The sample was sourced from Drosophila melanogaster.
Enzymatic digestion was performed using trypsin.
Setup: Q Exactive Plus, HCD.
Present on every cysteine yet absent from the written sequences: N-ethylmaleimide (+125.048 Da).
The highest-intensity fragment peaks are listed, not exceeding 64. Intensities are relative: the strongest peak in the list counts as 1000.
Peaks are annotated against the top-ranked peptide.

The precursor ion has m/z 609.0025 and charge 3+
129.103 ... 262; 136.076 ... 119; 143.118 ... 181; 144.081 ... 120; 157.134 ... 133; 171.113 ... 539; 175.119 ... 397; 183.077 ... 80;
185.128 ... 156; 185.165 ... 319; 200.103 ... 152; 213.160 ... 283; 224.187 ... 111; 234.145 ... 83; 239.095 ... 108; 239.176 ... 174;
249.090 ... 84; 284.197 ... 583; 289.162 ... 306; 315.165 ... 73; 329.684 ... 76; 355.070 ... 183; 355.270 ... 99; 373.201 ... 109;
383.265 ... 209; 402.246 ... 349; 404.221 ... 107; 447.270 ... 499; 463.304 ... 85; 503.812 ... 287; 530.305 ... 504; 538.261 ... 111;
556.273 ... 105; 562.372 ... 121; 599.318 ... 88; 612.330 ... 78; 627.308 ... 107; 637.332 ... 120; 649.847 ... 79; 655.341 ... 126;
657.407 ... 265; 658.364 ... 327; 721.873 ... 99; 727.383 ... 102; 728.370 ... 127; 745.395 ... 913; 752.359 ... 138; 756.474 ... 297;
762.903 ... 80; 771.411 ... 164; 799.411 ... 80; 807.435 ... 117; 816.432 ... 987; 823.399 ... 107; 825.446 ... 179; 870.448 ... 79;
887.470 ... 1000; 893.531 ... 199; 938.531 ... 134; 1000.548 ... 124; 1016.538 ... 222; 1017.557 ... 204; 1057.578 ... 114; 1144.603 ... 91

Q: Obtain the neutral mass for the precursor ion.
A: 1823.986 Da, the result of (m/z minus 1.00728) times 3.

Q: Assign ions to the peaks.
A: 175.119 is y_1 +R; 289.162 is y_2 +N; 402.246 is y_3 +L; 530.305 is y_4 +Q; 658.364 is y_5 +Q; 329.684 is y_5++; 745.395 is y_6 +S; 373.201 is y_6++; 816.432 is y_7 +A; 887.470 is y_8 +A; 1000.548 is y_9 +L; 1057.578 is y_10 +G; 1144.603 is y_11 +S; 649.847 is y_13++ +GP; 721.873 is y_15++ +GS; 771.411 is y_16++ +V; 171.113 is b_2 +VA; 284.197 is b_3 +I; 383.265 is b_4 +V; 825.446 is b_10; 938.531 is b_11 +L; 727.383 is y_6-H2O; 728.370 is y_6-NH3; 799.411 is y_7-NH3; 870.448 is y_8-NH3; 612.330 is y_12-H2O++; 807.435 is b_10-H2O; 143.118 is a_2; 355.270 is a_4; 157.134 is internal AI-CO; 185.128 is internal AI; 185.165 is internal IV-CO; 213.160 is internal IV

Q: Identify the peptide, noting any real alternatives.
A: VAIVGSGPSGLAASQQLNR
P(correct): 99%

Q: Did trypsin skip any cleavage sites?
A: Missed sites: 0.

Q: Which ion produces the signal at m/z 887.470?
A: Ion: y_8. m/z: 887.470. Corresponds to the last 8 residues (AASQQLNR), charge 1+.